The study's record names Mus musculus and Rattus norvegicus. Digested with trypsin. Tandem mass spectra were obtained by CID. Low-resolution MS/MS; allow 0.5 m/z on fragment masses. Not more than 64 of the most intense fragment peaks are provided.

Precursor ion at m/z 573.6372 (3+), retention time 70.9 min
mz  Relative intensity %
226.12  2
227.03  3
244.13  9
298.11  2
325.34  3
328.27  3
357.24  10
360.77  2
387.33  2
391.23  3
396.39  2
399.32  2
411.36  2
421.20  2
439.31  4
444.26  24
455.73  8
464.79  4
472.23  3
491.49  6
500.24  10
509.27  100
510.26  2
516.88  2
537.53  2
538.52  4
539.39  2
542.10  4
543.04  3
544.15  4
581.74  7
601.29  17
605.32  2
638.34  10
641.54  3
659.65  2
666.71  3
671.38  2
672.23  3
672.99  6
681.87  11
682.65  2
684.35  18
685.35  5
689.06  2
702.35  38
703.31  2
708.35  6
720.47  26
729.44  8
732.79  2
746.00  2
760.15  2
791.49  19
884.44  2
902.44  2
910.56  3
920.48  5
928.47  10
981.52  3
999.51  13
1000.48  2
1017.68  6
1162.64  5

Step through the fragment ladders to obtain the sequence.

The neutral mass is 1717.890 Da for the 3+ precursor at m/z 573.6372.

Starting from water plus a proton (19.018), the y series reads from the C-terminus:
y2 244.13: +225.11 = perhaps K/Q + P (order unknown)
y3 357.24: +113.11 = L/I
y4 444.26: +87.02 = S
y6 720.47: +276.21 = perhaps E + F, or E + M(+15.99), or L/I + Y (order unknown)
y7 791.49: +71.02 = A
y8 920.48: +128.99 = E
y9 1017.68: +97.20 = P
From the final y ion to the full peptide (MH+): 701.22 = a stretch of undetermined residues

b ions: N-terminus first, starting mass one proton (1.007):
b 325.34: +324.33 = a stretch of undetermined residues
b 472.23: +146.89 = F
b 601.29: +129.06 = E
b 702.35: +101.06 = T
b 928.47: +226.12 = perhaps E + P, or L/I + L/I (order unknown)
b 999.51: +71.04 = A
b 1162.64: +163.13 = Y

Between the cleavages of b 1162.64 and y 444.26, by the precursor mass: 113.00 = L/I

Sequence with mass gaps: [gap 324.33]FETPEAYLSL[gap 225.11]. L stands for leucine or isoleucine, which have the same mass.

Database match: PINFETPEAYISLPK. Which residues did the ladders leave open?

- PIN: calculated 324.180, observed 324.33
- PK: calculated 225.148, observed 225.11
Peptide mass: 1717.893 Da (calculated).

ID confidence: very high
Peak identities: y_9(2+) at 509.27; b_6 at 702.35; y_6 at 720.47; y_4 at 444.26; y_7 at 791.49; b_6-H2O at 684.35; b_5 at 601.29; b_9 at 999.51; b_12(2+) at 681.87; b_9(2+) or y_9-H2O(2+) at 500.24; b_11(2+) at 638.34; b_8 at 928.47; y_3 at 357.24; y_2 at 244.13; b_8-H2O(2+) at 455.73; b_13-H2O(2+) at 729.44; b_10(2+) at 581.74; b_12-H2O(2+) at 672.99; y_9 at 1017.68; y_8 at 920.48; b_10 at 1162.64; b_8(2+) at 464.79; b_7-H2O(2+) at 391.23; b_9-H2O at 981.52; b_4 at 472.23; b_3 at 325.34; y_2-H2O at 226.12; y_6(2+) at 360.77; b_6 isotope at 703.31; b_9 isotope at 1000.48